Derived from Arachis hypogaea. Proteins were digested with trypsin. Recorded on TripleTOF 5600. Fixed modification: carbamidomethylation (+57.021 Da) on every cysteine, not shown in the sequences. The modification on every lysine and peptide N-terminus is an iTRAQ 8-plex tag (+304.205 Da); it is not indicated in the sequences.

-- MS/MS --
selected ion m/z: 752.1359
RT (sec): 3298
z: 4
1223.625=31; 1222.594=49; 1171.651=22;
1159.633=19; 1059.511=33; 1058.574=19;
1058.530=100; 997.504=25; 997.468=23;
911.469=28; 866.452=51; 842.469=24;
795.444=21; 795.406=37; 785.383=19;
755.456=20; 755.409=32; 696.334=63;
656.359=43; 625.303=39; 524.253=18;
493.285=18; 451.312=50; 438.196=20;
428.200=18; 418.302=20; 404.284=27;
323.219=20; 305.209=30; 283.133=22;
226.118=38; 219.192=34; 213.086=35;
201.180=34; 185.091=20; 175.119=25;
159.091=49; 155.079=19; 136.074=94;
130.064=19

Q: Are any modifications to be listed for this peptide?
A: None.

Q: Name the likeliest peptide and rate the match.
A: STYVSSELLSTVPDPGAMAVATWYR 0.99

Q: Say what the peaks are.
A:
immonium Y 136.074
internal PG 155.079
immonium W 159.091
y1+ 175.119
internal PD-CO 185.091
internal PD 213.086
internal PGA 226.118
intact tag 305.209
internal PDPGA 438.196
b2+ 493.285
y3+ 524.253
y4+ 625.303
b3+ 656.359
y5+ 696.334
y6+ 795.406
b5+ 842.469
y7+ 866.452
b6-H2O+ 911.469
y8+ 997.504
b7+ 1058.530
y11+ 1222.594

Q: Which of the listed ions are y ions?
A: y1, y3, y4, y5, y6, y7, y8 and y11.

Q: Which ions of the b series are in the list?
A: b2, b3, b5 and b7.